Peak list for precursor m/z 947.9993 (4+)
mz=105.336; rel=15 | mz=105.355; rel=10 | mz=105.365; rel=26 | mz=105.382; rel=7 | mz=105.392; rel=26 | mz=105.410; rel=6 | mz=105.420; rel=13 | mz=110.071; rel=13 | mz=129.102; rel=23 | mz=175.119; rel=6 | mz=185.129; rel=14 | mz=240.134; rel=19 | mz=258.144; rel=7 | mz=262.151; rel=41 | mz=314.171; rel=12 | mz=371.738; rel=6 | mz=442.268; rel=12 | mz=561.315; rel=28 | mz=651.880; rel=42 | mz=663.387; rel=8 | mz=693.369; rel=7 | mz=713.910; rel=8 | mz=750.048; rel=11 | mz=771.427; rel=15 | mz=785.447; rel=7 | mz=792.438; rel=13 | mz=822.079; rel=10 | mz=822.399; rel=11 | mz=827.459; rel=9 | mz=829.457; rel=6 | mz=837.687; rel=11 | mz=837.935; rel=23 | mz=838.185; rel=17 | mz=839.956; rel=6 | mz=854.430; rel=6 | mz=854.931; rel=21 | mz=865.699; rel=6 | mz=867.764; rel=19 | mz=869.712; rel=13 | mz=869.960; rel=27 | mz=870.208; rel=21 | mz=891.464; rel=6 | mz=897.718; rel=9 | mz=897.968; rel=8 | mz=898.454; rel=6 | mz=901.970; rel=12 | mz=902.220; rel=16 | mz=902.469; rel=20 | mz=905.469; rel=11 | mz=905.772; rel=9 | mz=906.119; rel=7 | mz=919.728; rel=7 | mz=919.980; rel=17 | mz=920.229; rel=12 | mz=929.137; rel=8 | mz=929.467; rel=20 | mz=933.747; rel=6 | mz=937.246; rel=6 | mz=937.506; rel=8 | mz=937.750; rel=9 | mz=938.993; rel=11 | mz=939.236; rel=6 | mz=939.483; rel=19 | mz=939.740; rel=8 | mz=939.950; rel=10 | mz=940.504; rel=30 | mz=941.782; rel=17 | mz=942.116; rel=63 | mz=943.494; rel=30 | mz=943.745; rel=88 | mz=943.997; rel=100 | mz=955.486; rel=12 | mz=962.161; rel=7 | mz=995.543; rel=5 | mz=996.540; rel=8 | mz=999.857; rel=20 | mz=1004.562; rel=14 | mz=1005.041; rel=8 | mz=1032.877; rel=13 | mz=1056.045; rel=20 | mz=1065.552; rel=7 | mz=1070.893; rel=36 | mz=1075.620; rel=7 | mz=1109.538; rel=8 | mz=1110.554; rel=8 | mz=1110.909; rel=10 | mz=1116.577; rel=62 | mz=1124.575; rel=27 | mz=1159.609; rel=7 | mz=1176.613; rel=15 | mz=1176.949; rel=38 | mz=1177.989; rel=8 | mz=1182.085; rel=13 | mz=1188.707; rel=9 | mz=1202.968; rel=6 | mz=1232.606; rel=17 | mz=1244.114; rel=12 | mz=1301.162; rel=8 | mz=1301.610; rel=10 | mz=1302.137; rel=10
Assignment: LAEKHNVLVALHTDHCQPEHVDTFLRPLIAESR (confidence 99%)
Chemical formula: C167H266N50O49S; Theoretical neutral mass: 3787.9580 Da; Precursor mass error: +2.6 ppm; Intensity explained: 66%; Bonds covered: 22 of 32; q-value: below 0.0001; Taxon: Akkermansia muciniphila; Precursor neutral mass: 3787.968 Da
Peak identities:
* 175.119 = y1
* 262.151 = y2
* 785.447 = y7
* 651.880 = y11^2+
* 827.459 = y14^2+
* 940.504 = y16^2+
* 1056.045 = y18^2+
* 1124.575 = y19^2+
* 750.048 = y19^3+
* 1182.085 = y20^2+
* 1232.606 = y21^2+
* 822.079 = y21^3+
* 867.764 = y22^3+
* 905.469 = y23^3+
* 929.137 = y24^3+
* 962.161 = y25^3+
* 999.857 = y26^3+
* 1032.877 = y27^3+
* 1070.893 = y28^3+
* 1116.577 = y29^3+
* 869.712 = y30^4+
* 901.970 = y31^4+
* 919.728 = y32^4+
* 185.129 = b2
* 314.171 = b3
* 442.268 = b4
* 693.369 = b6
* 792.438 = b7
* 1075.620 = b10
* 1188.707 = b11
* 663.387 = b12^2+
* 713.910 = b13^2+
* 771.427 = b14^2+
* 839.956 = b15^2+
* 891.464 = b16^2+
* 955.486 = b17^2+
* 1244.114 = b22^2+
* 1176.613 = b31^3+
* 995.543 = y17-H2O^2+
* 561.315 = b5-H2O
* 943.494 = precursor-H2O^4+
* 943.745 = precursor-NH3^4+
* 240.134 = int EK-H2O
* 258.144 = int EK
* 110.071 = Imm-H
* 869.960 = y30^4+ iso1
* 870.208 = y30^4+ iso2
* 902.220 = y31^4+ iso1
* 902.469 = y31^4+ iso2
* 919.980 = y32^4+ iso1
* 920.229 = y32^4+ iso2
* 929.467 = y24^3+ iso1
* 943.997 = precursor-NH3^4+ iso1
* 1176.949 = b31^3+ iso1

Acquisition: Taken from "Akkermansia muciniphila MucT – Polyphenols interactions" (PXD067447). Species sampled: Akkermansia muciniphila ATCC BAA-835. Experimental condition: strain: MucT (ATCC BAA-835); material: cells; medium: basal medium; treatment: vehicle control; time: 12 h. The sample was digested using trypsin. Peptides were fragmented with HCD and the spectra were recorded on Orbitrap Exploris 480.